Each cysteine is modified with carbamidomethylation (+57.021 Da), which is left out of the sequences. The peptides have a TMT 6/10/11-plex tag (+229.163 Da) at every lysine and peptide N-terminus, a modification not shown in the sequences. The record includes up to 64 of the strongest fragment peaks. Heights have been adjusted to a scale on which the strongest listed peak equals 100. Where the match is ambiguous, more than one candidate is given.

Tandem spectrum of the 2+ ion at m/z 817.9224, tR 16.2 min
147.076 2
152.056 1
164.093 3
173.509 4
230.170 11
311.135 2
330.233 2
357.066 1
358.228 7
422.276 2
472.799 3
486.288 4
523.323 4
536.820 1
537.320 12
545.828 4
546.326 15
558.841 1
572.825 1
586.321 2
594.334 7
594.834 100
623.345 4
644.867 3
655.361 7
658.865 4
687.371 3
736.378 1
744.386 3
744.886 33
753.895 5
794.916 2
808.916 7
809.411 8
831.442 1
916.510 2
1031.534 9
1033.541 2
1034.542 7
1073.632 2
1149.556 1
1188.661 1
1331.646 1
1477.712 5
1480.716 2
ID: QQKTEN[Deamidated]GAGDQ
How sure: 99%
Modified residues: deamidation on N6
Mass error: -0.7 ppm
Share of listed intensity explained: 67%
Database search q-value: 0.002
Neutral mass: 1633.830 Da
Residues whose order the peaks leave open: K3-E5
Identified fragments: 147.08 (y1), 230.17 (whole tag), 330.23 (a1), 358.23 (b1), 486.29 (b2), 537.32 (b5(2+)), 586.32 (b6-17(2+)), 594.83 (b6(2+)), 623.35 (b7(2+)), 658.87 (b8(2+)), 687.37 (b9(2+)), 736.38 (b10-17(2+)), 744.89 (b10(2+)), 808.92 (parent-18(2+)), 809.41 (parent-17(2+)), 1073.63 (b5), 1149.56 (y9), 1188.66 (b6)

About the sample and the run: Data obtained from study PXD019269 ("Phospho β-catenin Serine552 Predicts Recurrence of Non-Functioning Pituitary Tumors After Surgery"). Sample species: Homo sapiens. Sample details: material: pituitary tumour tissue; clinical group: non-functioning pituitary tumour; extract: TiO2 phosphopeptide enrichment; tmt channels: non-invasive/non-recurrent (126), invasive (127, 129), recurrent (130); fraction: bRPLC fraction 1. Proteins were digested with trypsin. Setup: LTQ Orbitrap, HCD.